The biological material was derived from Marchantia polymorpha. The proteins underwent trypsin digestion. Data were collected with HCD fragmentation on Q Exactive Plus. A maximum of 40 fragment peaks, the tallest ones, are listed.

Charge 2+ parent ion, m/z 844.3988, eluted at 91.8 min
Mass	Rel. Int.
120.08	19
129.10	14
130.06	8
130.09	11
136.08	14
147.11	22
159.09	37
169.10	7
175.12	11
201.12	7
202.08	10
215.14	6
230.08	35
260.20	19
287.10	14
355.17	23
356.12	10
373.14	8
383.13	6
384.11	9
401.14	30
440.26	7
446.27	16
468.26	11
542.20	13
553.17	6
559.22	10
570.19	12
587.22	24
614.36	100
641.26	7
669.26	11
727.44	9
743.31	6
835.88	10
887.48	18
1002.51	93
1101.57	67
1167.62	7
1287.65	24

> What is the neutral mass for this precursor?
The value is 1686.783 Da, the product of (m/z − 1.00728) and 2.

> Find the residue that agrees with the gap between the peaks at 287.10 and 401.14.
That is a gap of 114.04, so it matches asparagine (N) (residue mass 114.04).

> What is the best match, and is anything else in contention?
1. NDGNWVDC[Carbamidomethyl]IPAWIK (confidence 0.99)

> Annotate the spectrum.
129.10 y1-18, 130.09 y1-17, 147.11 y1, 159.09 W immonium, 169.10 int. PA, 202.08 a2, 230.08 b2, 260.20 y2, 287.10 b3, 355.17 int. PAW, 373.14 a4, 383.13 b4-18, 384.11 b4-17, 401.14 b4, 446.27 y3, 468.26 int. IPAW, 559.22 a5, 570.19 b5-17, 587.22 b5, 614.36 y5, 669.26 b6-17, 727.44 y6, 835.88 prec-17^2+, 887.48 y7, 1002.51 y8, 1101.57 y9, 1287.65 y10

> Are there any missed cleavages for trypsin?
No.